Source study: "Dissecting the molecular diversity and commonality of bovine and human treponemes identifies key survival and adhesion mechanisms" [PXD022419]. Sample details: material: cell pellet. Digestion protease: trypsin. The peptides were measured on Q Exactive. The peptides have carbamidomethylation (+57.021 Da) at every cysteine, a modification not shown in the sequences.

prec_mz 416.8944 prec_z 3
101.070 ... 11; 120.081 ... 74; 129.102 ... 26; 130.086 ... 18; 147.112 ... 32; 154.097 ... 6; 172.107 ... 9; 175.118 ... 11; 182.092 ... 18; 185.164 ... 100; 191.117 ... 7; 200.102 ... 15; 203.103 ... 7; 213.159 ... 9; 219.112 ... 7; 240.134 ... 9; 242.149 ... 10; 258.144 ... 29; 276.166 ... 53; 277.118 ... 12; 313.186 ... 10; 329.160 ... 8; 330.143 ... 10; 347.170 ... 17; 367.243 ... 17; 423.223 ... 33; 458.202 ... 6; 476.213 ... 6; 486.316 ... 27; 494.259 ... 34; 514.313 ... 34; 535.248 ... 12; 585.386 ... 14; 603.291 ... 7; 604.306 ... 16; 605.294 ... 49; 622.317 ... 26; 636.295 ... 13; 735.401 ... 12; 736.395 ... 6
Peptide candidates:
- RPLFVTGSDTR	high, 99%
Theoretical neutral mass: 1247.6622 Da; Intensity explained: 34%; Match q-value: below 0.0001; Protein match: Small ribosomal subunit protein uS9 (rpsI, A0AA87NMR1); Protein positions: 49-59; Observed mass: 1247.661 Da; Order taken from the database: R1-L3, G7-D9
Fragment ions: 120.08: Imm-F; 175.12: y1; 240.13: VTG-H2O internal; 258.14: VTG internal; 276.17: y2; 367.24: b3; 486.32: a4; 514.31: b4; 535.25: y5; 636.30: y6